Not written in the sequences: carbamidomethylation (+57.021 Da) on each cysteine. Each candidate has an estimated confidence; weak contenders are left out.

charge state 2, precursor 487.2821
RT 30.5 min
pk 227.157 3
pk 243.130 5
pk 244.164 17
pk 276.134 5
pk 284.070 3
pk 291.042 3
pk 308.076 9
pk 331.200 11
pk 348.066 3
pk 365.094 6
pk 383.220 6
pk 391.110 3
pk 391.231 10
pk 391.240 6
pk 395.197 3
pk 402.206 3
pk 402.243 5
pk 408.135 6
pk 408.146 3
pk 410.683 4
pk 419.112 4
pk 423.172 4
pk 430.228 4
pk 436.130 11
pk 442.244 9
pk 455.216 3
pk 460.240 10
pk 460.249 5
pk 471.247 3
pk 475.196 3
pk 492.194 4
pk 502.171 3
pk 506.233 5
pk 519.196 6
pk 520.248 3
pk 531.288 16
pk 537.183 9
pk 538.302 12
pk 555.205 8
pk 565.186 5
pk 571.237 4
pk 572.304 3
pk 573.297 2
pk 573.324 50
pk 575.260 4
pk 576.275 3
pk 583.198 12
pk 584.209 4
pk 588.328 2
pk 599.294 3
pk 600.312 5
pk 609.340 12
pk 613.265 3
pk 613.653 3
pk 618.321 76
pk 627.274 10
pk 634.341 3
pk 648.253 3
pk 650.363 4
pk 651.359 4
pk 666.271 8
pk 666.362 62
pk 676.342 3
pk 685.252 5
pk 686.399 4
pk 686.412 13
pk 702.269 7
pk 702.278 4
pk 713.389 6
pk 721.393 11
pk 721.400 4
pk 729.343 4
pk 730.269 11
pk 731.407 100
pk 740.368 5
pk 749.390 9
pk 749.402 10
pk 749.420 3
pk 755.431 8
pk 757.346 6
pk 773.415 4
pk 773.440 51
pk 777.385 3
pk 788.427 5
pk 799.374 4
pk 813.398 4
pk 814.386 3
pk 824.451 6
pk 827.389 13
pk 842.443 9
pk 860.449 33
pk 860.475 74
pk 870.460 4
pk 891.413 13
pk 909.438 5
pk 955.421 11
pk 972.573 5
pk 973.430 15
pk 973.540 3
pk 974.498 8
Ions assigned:
y8 860.48
y7 773.44
y5 573.32
y2 244.16
y6 686.41
y3 331.20
y4 460.24
y7-18 755.43
Likeliest peptide: LSSILESPK
How sure: firm
Mods: none
Molecular formula: C43H76N10O15
Calculated mass: 972.5492 Da
Matched intensity: 23%
Bonds covered: 7 of 8
Neutral mass: 972.550 Da
Order taken from the database: P8-K9
Probably co-isolated: IEISELNR [z=2] - y3 402.24, y4 531.29, y5 618.32, y6 731.41, y7 860.45

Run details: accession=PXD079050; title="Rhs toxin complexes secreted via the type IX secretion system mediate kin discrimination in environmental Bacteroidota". The sample was prepared from Chryseobacterium nematophagum. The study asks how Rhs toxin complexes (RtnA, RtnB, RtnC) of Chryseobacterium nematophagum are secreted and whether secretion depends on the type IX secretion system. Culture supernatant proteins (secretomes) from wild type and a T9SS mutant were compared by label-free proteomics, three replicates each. Experimental condition: material: culture supernatant (secreted proteins); time: overnight culture; extract: TCA precipitation. The proteins were cleaved with trypsin. What were the spectra measured on? timsTOF HT.